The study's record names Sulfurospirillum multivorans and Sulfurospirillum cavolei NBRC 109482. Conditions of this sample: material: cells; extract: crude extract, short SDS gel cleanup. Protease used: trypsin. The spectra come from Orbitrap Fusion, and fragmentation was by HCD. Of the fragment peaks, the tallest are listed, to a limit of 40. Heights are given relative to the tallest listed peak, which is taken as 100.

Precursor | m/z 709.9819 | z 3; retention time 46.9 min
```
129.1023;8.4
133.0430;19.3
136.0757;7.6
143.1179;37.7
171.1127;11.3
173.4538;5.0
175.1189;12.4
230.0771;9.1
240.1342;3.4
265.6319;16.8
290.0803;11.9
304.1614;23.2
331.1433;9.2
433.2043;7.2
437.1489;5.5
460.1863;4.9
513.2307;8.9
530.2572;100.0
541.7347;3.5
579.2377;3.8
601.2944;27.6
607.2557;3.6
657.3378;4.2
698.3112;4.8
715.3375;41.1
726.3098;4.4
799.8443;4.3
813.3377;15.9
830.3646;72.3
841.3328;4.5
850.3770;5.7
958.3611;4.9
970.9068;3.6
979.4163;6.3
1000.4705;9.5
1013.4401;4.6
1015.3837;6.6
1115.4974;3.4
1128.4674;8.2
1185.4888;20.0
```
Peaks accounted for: 175.1189 is y1 +R, 304.1614 is y2 +E, 433.2043 is y3 +E, 530.2572 is y4 +P, 265.6319 is y4++, 601.2944 is y5 +A, 715.3375 is y6 +N, 830.3646 is y7 +D, 1000.4705 is y9 +GI, 1115.4974 is y10 +D, 979.4163 is y16++, 171.1127 is b2 +GL, 331.1433 is b3 +C[Carbamidomethyl], 460.1863 is b4 +E, 607.2557 is b5 +F, 850.3770 is b7 +KD, 1013.4401 is b8 +Y, 1128.4674 is b9 +D, 1185.4888 is b10 +G, 799.8443 is b14++, 513.2307 is y4-NH3, 698.3112 is y6-NH3, 813.3377 is y7-NH3, 970.9068 is y16-NH3++, 143.1179 is a2, 230.0771 is internal DN, 290.0803 is internal C[Carbamidomethyl]E, 437.1489 is internal C[Carbamidomethyl]EF, 133.0430 is C(cam) immonium, 136.0757 is Y immonium
Rank 1: GLC[Carbamidomethyl]EFKDYDGIDNAPEER, probability 99%
PTMs: carbamidomethylation on C3 | Chemical formula: C90H134N24O34S | Precursor mass error: +1.1 ppm | Intensity explained: 91% | Backbone bonds with an ion: 15 of 17 | Protein's organism: Sulfurospirillum multivorans | Neutral mass: 2126.924 Da | Order not shown by the fragments: G1-L2, K6-D7